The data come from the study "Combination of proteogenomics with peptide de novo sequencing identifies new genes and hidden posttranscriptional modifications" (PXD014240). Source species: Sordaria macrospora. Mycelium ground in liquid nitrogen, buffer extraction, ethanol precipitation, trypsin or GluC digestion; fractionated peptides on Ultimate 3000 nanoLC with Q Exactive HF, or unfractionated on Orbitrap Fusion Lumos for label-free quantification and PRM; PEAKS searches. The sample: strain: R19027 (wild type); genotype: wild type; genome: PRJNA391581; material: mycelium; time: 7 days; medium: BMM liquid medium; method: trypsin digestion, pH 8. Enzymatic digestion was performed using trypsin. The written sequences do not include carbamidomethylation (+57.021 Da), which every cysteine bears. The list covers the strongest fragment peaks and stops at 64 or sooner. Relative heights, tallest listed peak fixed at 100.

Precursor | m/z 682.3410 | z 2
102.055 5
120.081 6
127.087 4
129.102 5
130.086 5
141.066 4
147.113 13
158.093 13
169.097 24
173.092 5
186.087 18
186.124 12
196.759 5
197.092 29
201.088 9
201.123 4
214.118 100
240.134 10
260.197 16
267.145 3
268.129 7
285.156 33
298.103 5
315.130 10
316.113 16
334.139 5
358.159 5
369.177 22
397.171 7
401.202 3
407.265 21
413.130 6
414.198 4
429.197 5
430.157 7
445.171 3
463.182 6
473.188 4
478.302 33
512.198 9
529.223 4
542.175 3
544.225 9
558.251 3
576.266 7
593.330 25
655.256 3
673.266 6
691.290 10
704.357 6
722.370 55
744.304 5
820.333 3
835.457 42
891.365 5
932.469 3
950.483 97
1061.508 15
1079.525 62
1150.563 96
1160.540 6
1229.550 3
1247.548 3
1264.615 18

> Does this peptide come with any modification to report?
No modification to report.

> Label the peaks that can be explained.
{"y1 +K": 147.113, "y2 +L": 260.197, "y3 +F": 407.265, "y4 +A": 478.302, "y5 +D": 593.330, "y6 +E": 722.370, "y7 +I": 835.457, "y8 +D": 950.483, "y9 +E": 1079.525, "y10 +A": 1150.563, "y11 +N": 1264.615, "b2 +VN": 214.118, "b3 +A": 285.156, "b4 +E": 414.198, "b5 +D": 529.223, "y1-H2O": 129.102, "y1-NH3": 130.086, "y6-H2O": 704.357, "y8-H2O": 932.469, "y9-H2O": 1061.508, "b2-NH3": 197.092, "b3-H2O": 267.145, "b3-NH3": 268.129, "b4-NH3": 397.171, "b5-NH3": 512.198, "a2": 186.124, "int(NA-CO)": 158.093, "int(AE-CO)": 173.092, "int(NA)": 186.087, "int(AE)": 201.088, "int(AED-H2O)": 298.103, "int(NAE)": 315.130, "int(AED)": 316.113, "int(DAF)": 334.139, "int(EDI)": 358.159, "int(AEDI)": 429.197, "int(NAED)": 430.157, "int(EDAF)": 463.182, "int(DIED)": 473.188, "immonium E": 102.055, "immonium F": 120.081}

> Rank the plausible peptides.
VNAEDIEDAFLK
Confidence: high

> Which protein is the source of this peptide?
Lccl domain-containing protein (SMACR_05177, A0A8S8ZSJ7), residues 114 to 125.